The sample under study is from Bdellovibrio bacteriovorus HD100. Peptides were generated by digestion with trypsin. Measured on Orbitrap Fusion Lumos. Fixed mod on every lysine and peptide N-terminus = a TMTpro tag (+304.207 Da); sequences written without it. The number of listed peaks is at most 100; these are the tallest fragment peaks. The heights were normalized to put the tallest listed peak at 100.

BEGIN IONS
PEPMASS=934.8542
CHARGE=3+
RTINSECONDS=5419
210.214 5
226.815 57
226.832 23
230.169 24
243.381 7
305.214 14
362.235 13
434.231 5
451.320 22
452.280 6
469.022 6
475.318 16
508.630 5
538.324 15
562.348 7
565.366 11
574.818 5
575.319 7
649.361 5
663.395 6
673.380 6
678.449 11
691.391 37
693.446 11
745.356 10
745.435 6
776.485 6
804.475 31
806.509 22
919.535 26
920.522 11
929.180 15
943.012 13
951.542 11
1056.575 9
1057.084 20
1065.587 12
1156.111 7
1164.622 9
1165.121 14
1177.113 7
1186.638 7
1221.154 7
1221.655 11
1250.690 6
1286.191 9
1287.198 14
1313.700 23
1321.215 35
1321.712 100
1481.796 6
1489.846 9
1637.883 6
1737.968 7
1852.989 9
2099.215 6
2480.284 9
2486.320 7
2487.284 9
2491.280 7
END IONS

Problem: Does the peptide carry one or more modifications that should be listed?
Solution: No reportable modification.

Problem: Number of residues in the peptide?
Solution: A total of 19 residues.

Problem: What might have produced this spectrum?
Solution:
1) GLSEIFNTFALTERPELEK (prob. 99%)

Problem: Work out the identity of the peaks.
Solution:
| m/z | ion |
|---|---|
| 451.320 | y1 |
| 693.446 | y3 |
| 919.535 | y5 |
| 538.324 | y6^2 |
| 1489.846 | y10 |
| 745.435 | y10^2 |
| 1737.968 | y12 |
| 1056.575 | y15^2 |
| 1164.622 | y17^2 |
| 1221.154 | y18^2 |
| 362.235 | b1 |
| 475.318 | b2 |
| 562.348 | b3 |
| 691.391 | b4 |
| 804.475 | b5 |
| 951.542 | b6 |
| 1065.587 | b7 |
| 1313.700 | b9 |
| 1156.111 | y17-NH3^2 |
| 673.380 | b4-H2O |
| 663.395 | a4 |
| 776.485 | a5 |
| 929.180 | precursor-NH3^3 |
| 305.214 | whole tag |
| 1057.084 | y15^2 13C |
| 1165.121 | y17^2 13C |
| 1221.655 | y18^2 13C |

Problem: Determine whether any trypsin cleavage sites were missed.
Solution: Zero missed sites.

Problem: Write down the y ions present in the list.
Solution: y1, y3, y5, y6, y10, y12, y15, y17 and y18.

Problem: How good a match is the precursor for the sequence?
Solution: Expected m/z 934.8560; deviation -1.9 ppm.

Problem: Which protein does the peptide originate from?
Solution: TolQ protein (tolQ, Q6MQI9), residues 94 to 112.